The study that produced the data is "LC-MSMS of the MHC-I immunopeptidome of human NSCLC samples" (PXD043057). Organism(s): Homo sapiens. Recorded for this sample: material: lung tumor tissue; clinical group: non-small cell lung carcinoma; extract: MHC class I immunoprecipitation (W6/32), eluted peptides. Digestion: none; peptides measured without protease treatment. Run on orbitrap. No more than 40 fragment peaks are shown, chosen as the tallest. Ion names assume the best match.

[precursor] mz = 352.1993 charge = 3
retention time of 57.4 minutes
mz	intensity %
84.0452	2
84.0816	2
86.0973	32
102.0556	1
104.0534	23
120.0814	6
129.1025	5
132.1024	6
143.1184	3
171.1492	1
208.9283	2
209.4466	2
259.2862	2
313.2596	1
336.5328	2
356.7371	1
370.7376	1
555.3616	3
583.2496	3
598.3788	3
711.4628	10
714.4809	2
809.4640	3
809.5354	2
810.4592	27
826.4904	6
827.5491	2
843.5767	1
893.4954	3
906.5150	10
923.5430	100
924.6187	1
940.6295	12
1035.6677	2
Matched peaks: 132.1024 (y1+ +L); 555.3616 (y5+); 711.4628 (y6+ +R); 826.4904 (y7+ +D); 923.5430 (y8+ +P); 809.4640 (y7-NH3+); 906.5150 (y8-NH3+); 86.0973 (immonium L/I); 104.0534 (immonium M)
ID: MPDRPRLGL
Probability correct: 99%
Modified residues: none
Theoretical neutral mass: 1053.5753 Da
Mass error: +0.7 ppm
Protein match: Integrin alpha-3 (ITGA3, P26006)
Residues the ladder does not order: P5-G8